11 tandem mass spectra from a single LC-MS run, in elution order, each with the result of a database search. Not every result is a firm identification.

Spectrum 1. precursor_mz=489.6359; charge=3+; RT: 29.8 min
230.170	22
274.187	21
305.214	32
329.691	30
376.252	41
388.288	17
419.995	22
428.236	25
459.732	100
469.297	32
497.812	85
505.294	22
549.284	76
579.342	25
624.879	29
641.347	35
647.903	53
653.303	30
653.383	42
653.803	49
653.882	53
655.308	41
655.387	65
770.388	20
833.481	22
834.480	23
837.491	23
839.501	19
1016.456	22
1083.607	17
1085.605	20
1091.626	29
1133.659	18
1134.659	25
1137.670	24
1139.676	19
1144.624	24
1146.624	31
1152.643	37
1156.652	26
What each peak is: none
Candidates, best first: none found

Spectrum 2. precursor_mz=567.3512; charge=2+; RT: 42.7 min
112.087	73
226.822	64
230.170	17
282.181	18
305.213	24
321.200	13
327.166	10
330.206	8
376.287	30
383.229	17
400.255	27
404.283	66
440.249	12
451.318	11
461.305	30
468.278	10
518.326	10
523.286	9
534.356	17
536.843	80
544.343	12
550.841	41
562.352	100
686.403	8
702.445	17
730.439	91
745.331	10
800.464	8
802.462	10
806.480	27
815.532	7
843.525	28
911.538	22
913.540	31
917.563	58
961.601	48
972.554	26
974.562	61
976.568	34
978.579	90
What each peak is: none
Candidates, best first: no peptide assigned

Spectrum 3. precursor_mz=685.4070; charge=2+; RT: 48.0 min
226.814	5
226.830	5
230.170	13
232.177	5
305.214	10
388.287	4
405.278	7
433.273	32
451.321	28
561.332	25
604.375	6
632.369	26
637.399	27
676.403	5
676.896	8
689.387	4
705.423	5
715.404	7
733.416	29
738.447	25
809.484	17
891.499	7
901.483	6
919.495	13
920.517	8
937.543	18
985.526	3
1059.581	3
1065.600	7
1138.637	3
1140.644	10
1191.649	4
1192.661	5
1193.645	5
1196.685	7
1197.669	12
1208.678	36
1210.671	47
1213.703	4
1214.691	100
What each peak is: none
Candidates, best first: unknown

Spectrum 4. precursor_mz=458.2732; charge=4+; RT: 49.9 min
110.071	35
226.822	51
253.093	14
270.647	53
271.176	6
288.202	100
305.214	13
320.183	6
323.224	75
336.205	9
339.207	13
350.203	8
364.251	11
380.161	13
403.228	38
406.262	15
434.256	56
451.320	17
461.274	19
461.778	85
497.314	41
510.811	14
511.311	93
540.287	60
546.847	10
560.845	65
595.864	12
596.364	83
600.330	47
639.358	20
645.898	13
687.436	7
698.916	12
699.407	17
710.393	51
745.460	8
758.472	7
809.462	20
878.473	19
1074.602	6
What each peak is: none
Candidates, best first: no peptide assigned

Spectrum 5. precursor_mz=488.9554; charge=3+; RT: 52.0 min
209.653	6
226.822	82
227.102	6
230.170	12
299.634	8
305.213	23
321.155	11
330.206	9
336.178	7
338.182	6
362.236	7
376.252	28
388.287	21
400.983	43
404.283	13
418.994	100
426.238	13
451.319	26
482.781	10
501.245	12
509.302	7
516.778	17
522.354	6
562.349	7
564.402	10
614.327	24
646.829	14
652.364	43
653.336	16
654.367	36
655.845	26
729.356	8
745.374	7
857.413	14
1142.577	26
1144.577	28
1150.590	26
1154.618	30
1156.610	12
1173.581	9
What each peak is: none
Candidates, best first: unknown

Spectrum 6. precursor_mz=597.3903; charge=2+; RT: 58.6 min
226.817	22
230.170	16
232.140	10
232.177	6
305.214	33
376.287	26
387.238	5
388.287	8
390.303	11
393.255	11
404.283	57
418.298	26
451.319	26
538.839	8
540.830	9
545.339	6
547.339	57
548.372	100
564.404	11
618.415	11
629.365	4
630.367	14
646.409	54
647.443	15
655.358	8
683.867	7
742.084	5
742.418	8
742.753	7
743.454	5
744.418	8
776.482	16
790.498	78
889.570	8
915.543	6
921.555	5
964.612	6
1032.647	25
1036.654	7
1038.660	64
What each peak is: none
Candidates, best first: no confident match

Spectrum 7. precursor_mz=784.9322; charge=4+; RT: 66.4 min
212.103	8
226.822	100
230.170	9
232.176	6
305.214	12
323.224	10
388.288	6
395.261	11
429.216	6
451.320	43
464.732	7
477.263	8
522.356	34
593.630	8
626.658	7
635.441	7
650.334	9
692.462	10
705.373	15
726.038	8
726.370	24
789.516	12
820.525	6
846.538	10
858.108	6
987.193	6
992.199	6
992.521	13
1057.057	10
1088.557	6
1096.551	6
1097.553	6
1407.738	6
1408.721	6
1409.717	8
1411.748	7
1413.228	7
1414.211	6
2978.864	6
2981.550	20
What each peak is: none
Candidates, best first: not identified

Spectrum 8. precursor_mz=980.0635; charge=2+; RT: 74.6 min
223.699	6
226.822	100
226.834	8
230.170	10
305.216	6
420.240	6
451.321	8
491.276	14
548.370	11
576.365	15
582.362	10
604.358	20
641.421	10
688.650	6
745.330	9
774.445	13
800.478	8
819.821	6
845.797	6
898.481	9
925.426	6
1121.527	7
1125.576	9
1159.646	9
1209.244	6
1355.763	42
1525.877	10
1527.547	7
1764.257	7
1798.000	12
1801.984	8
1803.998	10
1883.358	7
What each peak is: none
Candidates, best first: no peptide assigned

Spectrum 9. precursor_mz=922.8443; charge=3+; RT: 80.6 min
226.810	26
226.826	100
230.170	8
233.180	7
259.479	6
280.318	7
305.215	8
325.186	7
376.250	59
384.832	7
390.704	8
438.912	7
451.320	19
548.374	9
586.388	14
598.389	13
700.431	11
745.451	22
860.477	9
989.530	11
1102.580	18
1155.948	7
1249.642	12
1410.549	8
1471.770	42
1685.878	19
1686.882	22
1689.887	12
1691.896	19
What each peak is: none
Candidates, best first: unknown

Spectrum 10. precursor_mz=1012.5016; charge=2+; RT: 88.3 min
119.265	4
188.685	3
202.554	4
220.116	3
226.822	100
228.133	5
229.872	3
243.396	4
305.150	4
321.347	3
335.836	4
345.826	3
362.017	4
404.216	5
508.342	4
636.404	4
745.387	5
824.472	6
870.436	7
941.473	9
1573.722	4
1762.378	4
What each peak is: none
Candidates, best first: none found

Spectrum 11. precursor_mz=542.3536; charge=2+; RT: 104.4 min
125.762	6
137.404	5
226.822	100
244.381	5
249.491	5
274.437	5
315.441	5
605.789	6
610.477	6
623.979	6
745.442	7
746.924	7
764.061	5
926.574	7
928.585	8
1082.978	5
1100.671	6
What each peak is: none
Candidates, best first: none found

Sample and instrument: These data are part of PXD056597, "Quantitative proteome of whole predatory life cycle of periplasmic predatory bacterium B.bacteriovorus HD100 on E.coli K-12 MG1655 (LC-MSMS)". The sample was obtained from Bdellovibrio bacteriovorus HD100. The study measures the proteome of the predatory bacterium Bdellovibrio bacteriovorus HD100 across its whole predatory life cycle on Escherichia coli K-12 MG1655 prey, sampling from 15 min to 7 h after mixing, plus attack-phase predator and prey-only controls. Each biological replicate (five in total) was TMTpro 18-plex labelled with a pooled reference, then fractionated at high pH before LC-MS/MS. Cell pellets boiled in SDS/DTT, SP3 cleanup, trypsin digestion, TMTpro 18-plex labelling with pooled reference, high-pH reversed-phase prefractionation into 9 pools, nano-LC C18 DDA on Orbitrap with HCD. Experimental condition: strain: HD100 and K-12 MG1655; material: cell pellet; genotype: wild type; medium: Ca/HEPES buffer. Protein cleavage by trypsin. For these measurements the instrument was Orbitrap Fusion Lumos.